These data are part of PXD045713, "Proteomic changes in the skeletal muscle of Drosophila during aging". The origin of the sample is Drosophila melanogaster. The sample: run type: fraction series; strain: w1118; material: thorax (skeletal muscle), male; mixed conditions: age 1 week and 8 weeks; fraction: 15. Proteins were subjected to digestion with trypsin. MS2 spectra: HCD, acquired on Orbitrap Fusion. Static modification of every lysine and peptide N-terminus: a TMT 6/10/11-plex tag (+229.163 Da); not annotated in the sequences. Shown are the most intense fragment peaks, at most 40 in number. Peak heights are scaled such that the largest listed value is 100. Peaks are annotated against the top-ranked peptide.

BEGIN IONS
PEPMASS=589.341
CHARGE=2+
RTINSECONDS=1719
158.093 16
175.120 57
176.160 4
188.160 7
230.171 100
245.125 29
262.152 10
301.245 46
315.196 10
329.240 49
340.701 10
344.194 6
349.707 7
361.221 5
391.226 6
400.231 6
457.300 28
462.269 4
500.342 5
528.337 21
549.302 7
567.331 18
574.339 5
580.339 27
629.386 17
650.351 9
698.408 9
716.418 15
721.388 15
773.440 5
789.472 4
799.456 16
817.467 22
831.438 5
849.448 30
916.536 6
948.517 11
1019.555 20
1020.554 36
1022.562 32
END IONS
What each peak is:
175.120 → y(1)
262.152 → y(2)
361.221 → y(3)
462.269 → y(4)
549.302 → y(5)
650.351 → y(6)
721.388 → y(7)
849.448 → y(8)
329.240 → b(1)
457.300 → b(2)
528.337 → b(3)
629.386 → b(4)
716.418 → b(5)
817.467 → b(6)
916.536 → b(7)
158.093 → y(1)-NH3
245.125 → y(2)-NH3
344.194 → y(3)-NH3
831.438 → y(8)-H2O
698.408 → b(5)-H2O
799.456 → b(6)-H2O
301.245 → a(1)
500.342 → a(3)
789.472 → a(6)
580.339 → parent-H2O++
230.171 → intact tag
Assignment: VQATSTVSR
Confidence: very high
Not ruled out: none
PTMs: only the fixed ones
Intensity explained: 76%
Bond coverage: 8 of 8
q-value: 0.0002
Source protein: Microtubule-associated protein futsch (futsch, Q9W596)
Location: 851-859
Organism: Drosophila melanogaster
Observed mass: 1176.667 Da
Stretches of unproven order: none